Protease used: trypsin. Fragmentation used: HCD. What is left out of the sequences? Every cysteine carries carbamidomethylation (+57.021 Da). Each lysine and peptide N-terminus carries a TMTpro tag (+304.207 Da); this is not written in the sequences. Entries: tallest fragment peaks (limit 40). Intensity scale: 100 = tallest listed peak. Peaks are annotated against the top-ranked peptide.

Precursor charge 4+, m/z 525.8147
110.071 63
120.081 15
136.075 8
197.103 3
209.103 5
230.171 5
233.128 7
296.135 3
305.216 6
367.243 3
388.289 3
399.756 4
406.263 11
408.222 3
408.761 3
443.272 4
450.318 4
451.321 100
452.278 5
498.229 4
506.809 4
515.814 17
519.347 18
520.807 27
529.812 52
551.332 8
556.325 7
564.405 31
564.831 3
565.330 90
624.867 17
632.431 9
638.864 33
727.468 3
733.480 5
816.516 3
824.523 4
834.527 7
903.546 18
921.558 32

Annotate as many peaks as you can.
451.321: y1; 564.405: y2; 727.468: y3; 824.523: y4; 406.263: b1; 519.347: b2; 632.431: b3; 733.480: b4; 834.527: b5; 921.558: b6; 529.812: b7^2; 565.330: b8^2; 638.864: b9^2; 816.516: b5-H2O; 903.546: b6-H2O; 520.807: b7-H2O^2; 556.325: b8-H2O^2; 209.103: internal HA; 296.135: internal SHA; 110.071: H immonium; 120.081: F immonium; 136.075: Y immonium; 305.216: intact tag

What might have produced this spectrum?
TILTTSHAFPYIK, probability 0.99

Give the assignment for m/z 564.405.
m/z 564.405 is assigned as y2, that is, the last 2 residues (IK), charge 1+.

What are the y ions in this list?
y1, y2, y3 and y4.

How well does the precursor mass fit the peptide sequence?
m/z calculated: 525.8142. Resulting error: +1.0 ppm.